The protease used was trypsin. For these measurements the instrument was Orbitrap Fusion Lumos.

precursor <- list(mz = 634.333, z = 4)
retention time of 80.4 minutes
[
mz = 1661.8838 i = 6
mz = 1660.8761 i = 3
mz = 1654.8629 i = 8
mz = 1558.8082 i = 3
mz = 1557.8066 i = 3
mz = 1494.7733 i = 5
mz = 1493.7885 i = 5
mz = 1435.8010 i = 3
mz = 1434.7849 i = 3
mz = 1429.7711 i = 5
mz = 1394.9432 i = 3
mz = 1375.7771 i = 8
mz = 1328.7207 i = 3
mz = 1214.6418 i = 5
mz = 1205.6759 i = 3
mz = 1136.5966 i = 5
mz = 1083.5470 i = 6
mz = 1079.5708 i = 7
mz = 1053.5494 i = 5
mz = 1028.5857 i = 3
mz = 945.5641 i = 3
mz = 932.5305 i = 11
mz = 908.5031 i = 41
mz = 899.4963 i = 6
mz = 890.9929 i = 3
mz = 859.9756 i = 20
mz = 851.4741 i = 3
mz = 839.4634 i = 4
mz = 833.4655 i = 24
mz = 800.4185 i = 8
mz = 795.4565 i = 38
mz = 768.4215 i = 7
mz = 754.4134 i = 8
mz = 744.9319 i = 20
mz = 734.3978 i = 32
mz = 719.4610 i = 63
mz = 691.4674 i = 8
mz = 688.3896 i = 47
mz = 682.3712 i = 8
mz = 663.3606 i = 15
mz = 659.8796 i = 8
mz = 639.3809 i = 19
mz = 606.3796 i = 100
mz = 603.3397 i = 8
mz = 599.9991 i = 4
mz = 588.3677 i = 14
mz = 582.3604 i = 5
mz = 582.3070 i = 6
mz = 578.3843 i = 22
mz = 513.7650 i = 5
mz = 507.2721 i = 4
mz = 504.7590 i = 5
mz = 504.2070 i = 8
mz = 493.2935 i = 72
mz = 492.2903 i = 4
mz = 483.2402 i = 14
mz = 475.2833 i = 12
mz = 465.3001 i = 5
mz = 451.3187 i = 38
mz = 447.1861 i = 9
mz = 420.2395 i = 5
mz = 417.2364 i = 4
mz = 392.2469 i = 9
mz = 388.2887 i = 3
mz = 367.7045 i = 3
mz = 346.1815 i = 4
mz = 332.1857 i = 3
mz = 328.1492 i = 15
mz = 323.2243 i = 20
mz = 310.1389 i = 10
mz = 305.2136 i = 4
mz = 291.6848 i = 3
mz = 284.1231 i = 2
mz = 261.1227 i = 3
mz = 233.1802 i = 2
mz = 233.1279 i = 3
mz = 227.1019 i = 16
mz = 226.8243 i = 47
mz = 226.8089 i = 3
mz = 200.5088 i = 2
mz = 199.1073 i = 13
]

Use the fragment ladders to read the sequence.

The uncharged mass of the precursor at m/z 634.333 (4+) is 2533.303 Da.

y series, read from the C-terminus, beginning at water plus a proton (19.018):
y1 451.3187: +432.3009 = K(+304.21)
y2 582.3604: +131.0417 = M
y3 639.3809: +57.0205 = G
y4 768.4215: +129.0406 = E
y5 839.4634: +71.0419 = A
Beyond the last y ion, up to the whole peptide (MH+): 1694.85 = a stretch of undetermined residues

b-ion series, N-terminus onward, starting at 1.007 (a proton):
b1 420.2395: +419.2322 = D with the terminal +304.21
b2 507.2721: +87.0326 = S
b(n) 663.3606: +156.0885 = a gap (could be R, or G + V, in either order)
b(n) 734.3978: +71.0372 = A
b(n) 833.4655: +99.0677 = V
b(n) 932.5305: +99.0650 = V
b(n) 1079.5708: +147.0403 = M(+15.99)
b(n) 1136.5966: +57.0258 = G

b 1136.5966 plus y 839.4634 differs from the neutral mass plus two protons by 559.26 = a stretch of undetermined residues

Partial sequence: (tmtpro)-DS<156.0885>AVVM(ox)G<559.26>AEGMK(tmtpro).

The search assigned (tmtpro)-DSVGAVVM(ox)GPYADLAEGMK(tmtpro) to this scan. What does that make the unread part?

- VG: calculated 156.090, observed 156.0885
- PYADL: calculated 559.264, observed 559.26
The peptide's calculated mass is 2533.305 Da.

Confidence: firm, 99%
Identified fragments:
m/z 451.3187: y1
m/z 734.3978: b5
m/z 833.4655: b6
m/z 639.3809: y3
m/z 663.3606: b4
m/z 932.5305: b7
m/z 392.2469: a1
m/z 768.4215: y4
m/z 1079.5708: b8
m/z 582.3604: y2
m/z 1136.5966: b9
m/z 420.2395: b1
m/z 305.2136: intact tag
m/z 507.2721: b2
m/z 839.4634: y5
m/z 291.6848: y2^2+